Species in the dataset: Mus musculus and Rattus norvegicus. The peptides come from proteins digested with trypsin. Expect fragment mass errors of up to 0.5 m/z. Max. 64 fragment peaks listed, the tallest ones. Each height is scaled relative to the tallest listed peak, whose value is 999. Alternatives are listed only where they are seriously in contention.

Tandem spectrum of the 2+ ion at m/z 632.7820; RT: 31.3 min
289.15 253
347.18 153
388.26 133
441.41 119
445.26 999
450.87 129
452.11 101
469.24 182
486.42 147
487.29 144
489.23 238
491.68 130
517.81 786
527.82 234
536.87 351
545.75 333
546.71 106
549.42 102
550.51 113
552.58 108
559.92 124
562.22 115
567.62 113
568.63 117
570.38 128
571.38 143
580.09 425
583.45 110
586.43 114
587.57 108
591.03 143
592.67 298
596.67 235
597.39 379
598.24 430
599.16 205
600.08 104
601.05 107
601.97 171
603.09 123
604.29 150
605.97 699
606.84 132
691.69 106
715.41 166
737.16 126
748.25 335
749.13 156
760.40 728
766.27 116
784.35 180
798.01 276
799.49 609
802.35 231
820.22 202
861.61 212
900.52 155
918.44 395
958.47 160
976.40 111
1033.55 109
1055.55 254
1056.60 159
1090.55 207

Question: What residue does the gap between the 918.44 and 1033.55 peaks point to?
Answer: The residue mass of aspartate (D) is 115.03, which matches the gap of 115.11.

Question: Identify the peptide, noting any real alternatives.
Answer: SSGDGTEWGVNR - very high, 99%

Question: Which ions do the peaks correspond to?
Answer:
mz,ion
289.15,y2
347.18,b4
388.26,y3
445.26,y4
545.75,y10^2+
760.40,y6
802.35,b8-H2O
918.44,y8
958.47,b10-H2O
976.40,b10
1033.55,y9
1090.55,y10

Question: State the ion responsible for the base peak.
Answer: What appears at m/z 445.26 is y4, namely the last 4 residues (GVNR), charge 1+.

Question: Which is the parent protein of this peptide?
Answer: Striatin-3 variant 1 (Strn3, B3STQ2, Mus musculus), residues 40 to 51; it is shared, with other genes numbering 1.

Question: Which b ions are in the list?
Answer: b4 and b10.